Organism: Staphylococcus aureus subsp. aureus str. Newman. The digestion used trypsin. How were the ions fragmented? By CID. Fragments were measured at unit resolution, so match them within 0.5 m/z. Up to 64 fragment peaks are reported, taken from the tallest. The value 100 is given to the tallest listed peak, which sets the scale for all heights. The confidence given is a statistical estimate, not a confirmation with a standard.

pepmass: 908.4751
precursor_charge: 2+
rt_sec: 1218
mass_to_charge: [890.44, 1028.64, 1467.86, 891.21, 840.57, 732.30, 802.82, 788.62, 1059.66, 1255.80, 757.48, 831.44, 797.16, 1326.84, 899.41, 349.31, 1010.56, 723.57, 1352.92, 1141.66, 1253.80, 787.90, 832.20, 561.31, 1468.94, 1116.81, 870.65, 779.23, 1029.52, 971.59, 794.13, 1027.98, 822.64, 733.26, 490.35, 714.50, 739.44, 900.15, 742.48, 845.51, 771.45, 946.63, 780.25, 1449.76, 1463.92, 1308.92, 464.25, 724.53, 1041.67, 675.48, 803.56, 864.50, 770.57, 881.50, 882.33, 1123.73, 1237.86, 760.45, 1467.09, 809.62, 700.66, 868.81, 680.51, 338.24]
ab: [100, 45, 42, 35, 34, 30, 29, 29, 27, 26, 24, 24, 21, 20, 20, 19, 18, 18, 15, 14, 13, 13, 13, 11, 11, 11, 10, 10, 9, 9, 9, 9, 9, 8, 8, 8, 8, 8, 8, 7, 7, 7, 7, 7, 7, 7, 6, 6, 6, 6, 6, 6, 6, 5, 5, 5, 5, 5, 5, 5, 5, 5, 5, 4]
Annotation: 349.31 = y3 | 464.25 = y4 | 490.35 = b4 | 561.31 = b5 | 675.48 = b6 | 700.66 = y6 | 723.57 = y14-H2O++ | 739.44 = y7-H2O | 757.48 = y7 | 760.45 = a7 | 770.57 = b7-H2O | 771.45 = b7-NH3 | 788.62 = b7 | 797.16 = y15++ | 845.51 = b8 | 870.65 = y8 | 899.41 = parent-H2O++ | 946.63 = b9 | 971.59 = y9 | 1010.56 = y10-H2O | 1028.64 = y10 | 1029.52 = y10 isotope | 1041.67 = b10-H2O | 1059.66 = b10 | 1116.81 = b11 | 1123.73 = y11-H2O | 1141.66 = y11 | 1237.86 = y12-H2O | 1253.80 = b12 | 1255.80 = y12 | 1308.92 = y13-H2O | 1326.84 = y13 | 1352.92 = b13 | 1449.76 = b14-H2O | 1463.92 = y14 | 1467.86 = b14 | 1468.94 = b14 isotope
Potential peptides:
#1 SK[Label:13C(6)15N(2)]EHANIGTIGHVDHGK[Label:13C(6)15N(2)]	almost certain, 99%
Modifications: a heavy SILAC label on K2 and a heavy SILAC label on K17
Theoretical neutral mass: 1814.9358 Da
Share of listed intensity explained: 56%
Bond coverage: 13 of 16
From protein: Elongation factor Tu (tuf, A6QEK0)
Residues: 9-25
Taxon: Staphylococcus aureus
Measured neutral mass: 1814.936 Da
Stretches of unproven order: S1-K2, H15-K17